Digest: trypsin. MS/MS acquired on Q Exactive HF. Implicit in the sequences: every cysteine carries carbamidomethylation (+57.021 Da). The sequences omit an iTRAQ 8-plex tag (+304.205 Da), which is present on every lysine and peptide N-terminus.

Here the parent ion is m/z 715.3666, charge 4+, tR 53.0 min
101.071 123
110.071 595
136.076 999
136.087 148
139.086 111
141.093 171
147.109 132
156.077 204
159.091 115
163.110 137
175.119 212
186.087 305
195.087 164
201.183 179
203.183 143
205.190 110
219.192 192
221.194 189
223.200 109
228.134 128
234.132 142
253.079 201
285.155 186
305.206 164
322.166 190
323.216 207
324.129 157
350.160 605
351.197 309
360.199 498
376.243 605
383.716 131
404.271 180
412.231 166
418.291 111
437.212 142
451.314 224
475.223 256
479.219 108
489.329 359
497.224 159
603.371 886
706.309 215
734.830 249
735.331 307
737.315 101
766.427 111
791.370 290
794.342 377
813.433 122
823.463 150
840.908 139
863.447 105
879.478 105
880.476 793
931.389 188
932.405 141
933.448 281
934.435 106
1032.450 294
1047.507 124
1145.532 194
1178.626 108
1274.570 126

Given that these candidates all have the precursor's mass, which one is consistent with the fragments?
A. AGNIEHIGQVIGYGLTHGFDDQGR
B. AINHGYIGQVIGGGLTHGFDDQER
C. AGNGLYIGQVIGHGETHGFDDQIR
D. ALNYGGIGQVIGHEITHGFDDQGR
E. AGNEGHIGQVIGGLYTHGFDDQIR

D, that is, ALNYGGIGQVIGHEITHGFDDQGR. b and y ions that find a matching peak: 9 for A, 5 for B, 10 for C, 21 for D and 2 for E.

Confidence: 99%
Matched peaks:
| m/z | ion |
|---|---|
| 101.071 | imm. Q |
| 110.071 | imm. H |
| 136.076 | imm. Y |
| 175.119 | y1 |
| 186.087 | int. GQ |
| 195.087 | int. GH |
| 228.134 | int. LN |
| 285.155 | int. GQV |
| 324.129 | int. GHE |
| 360.199 | y3 |
| 376.243 | b1 |
| 437.212 | int. IGHE |
| 475.223 | y4 |
| 489.329 | b2 |
| 603.371 | b3 |
| 706.309 | y12^2 |
| 734.830 | y13^2 |
| 735.331 | y13^2+i |
| 737.315 | y6 |
| 766.427 | b4 |
| 791.370 | y14^2 |
| 794.342 | y7 |
| 823.463 | b5 |
| 840.908 | y15^2 |
| 863.447 | b6-NH3 |
| 880.476 | b6 |
| 931.389 | y8 |
| 933.448 | y17^2 |
| 1032.450 | y9 |
| 1145.532 | y10 |
| 1178.626 | b9 |
| 1274.570 | y11 |